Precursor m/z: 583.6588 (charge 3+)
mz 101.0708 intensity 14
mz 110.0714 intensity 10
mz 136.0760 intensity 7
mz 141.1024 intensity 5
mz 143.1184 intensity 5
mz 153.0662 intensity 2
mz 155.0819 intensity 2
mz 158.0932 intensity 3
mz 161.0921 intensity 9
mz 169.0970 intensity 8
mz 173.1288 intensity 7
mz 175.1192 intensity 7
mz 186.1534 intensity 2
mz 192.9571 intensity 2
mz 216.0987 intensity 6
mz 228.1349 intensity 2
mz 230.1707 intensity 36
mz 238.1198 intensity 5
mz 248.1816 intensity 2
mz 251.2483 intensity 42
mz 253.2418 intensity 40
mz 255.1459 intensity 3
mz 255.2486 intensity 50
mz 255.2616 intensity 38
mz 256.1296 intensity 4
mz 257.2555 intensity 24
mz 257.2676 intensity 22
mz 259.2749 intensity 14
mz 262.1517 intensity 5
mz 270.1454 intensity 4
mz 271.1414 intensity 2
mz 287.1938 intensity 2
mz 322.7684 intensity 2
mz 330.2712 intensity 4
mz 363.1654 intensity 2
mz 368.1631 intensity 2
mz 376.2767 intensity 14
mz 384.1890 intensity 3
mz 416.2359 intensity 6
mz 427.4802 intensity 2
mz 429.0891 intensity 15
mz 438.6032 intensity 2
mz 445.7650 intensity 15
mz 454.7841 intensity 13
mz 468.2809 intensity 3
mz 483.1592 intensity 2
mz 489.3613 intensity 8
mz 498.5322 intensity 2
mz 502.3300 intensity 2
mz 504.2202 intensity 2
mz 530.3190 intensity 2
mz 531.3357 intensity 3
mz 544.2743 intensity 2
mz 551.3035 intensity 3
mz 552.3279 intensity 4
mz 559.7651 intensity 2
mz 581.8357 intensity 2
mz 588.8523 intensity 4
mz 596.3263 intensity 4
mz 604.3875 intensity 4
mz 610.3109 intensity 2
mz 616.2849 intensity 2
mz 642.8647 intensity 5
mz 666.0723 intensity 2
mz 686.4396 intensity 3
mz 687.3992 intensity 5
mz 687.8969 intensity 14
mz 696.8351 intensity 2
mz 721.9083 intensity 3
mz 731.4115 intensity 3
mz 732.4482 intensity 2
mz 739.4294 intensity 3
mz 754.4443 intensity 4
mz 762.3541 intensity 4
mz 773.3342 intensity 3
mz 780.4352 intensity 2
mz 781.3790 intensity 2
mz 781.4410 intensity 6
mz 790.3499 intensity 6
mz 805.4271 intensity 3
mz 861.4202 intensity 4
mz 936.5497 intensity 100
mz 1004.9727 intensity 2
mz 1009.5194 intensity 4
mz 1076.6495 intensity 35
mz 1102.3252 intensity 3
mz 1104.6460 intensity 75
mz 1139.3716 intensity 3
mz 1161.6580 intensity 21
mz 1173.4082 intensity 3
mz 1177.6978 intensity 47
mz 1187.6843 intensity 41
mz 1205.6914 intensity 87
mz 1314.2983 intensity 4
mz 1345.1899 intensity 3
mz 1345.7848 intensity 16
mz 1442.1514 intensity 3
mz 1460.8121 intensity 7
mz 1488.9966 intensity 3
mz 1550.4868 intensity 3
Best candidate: (+229.16)-GEYK(+229.16)PATPASQAA
Reliability: 99%
Modified residues: a TMT 6/10/11-plex tag on the N-terminus and a TMT 6/10/11-plex tag on K4 | Precursor mass error: +2.0 ppm | Observed mass: 1747.955 Da
Labelled peaks: 936.55 is b(4) | 1205.69 is b(7) | 1104.65 is b(6) | 1177.70 is a(7) | 1187.68 is b(7)-H2O | 230.17 is intact tag | 1076.65 is a(6) | 101.07 is imm Q | 161.09 is y(2) | 136.08 is imm Y | 1460.81 is b(10) | 416.24 is b(2) | 238.12 is int. PAS-H2O | 687.40 is b(9)++ | 642.86 is b(8)-H2O++ | 270.15 is int. PAT | 256.13 is int. PAS | 721.91 is b(10)-H2O++ | 384.19 is int. PASQ | 551.30 is a(3) | 287.19 is b(1) | 271.14 is y(3)-H2O | 544.27 is y(6)

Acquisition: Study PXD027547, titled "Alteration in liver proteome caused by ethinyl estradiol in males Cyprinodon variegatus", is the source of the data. The sample was obtained from Cyprinodon variegatus. Sample conditions: run type: fraction series; material: liver; sex: male; TMT mix: 5 ethinyl estradiol 100 ng/L pools and 5 solvent control (DMSO) pools; time: 7 days exposure. The peptides come from proteins digested with trypsin. Data acquired on LTQ Orbitrap Elite.